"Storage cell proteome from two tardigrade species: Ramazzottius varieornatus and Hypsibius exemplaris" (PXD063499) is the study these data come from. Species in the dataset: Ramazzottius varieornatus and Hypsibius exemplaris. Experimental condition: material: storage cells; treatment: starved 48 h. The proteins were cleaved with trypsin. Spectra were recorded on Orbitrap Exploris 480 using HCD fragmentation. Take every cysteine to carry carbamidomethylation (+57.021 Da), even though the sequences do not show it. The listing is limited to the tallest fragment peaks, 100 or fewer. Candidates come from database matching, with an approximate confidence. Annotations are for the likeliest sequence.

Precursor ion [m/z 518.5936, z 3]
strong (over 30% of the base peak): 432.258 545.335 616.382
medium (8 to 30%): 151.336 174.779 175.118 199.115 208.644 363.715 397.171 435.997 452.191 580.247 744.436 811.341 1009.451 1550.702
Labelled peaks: y1 at 175.12 | y4 at 432.26 | y5 at 545.34 | y6 at 616.38 | y7 at 744.44 | b4 at 452.19 | b5 at 580.25 | b9 at 1009.45 | y7-H2O²⁺ at 363.72
Assignment: DQHAQTEQAIASVR (99%)
PTMs: none | Calculated mass: 1552.7594 Da | Matched intensity: 75% | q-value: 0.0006 | Organism: Hypsibius exemplaris | Precursor neutral mass: 1552.759 Da | Order taken from the database: D1-A4, T6-E7, A11-V13